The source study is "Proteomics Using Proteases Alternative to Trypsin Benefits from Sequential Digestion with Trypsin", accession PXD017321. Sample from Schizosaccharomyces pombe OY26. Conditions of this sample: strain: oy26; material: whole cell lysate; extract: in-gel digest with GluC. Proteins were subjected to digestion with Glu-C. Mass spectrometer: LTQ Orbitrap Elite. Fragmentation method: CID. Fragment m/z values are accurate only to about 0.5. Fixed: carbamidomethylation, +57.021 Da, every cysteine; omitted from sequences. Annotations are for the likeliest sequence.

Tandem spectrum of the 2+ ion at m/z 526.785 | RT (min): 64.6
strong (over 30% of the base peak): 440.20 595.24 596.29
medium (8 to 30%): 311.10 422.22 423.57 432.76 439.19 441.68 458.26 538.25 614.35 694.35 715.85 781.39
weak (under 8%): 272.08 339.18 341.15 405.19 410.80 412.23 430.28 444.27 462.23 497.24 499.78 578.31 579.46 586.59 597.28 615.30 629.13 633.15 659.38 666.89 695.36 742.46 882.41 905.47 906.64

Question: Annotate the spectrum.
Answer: 311.10 y2 +YE; 439.19 y3 +K; 538.25 y4 +V; 595.24 y5 +G; 694.35 y6 +V; 781.39 y7 +S; 882.41 y8 +T; 441.68 y8²⁺; 272.08 b3 +GLT; 458.26 b5 +SV; 614.35 b7 +GV; 742.46 b8 +K; 905.47 b9 +Y; 422.22 y3-NH3; 578.31 y5-NH3; 432.76 y8-H2O²⁺; 341.15 b4-H2O; 440.20 b5-H2O; 497.24 b6-H2O; 430.28 a5; 579.46 y5-NH3 M+1; 596.29 y5 M+1; 615.30 b7 M+1; 695.36 y6 M+1; 906.64 b9 M+1

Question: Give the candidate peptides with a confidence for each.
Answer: GLTSVGVKYE 0.99

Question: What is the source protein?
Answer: Probable mitochondrial import receptor subunit tom40 (tom40, O13656), residues 263 to 272.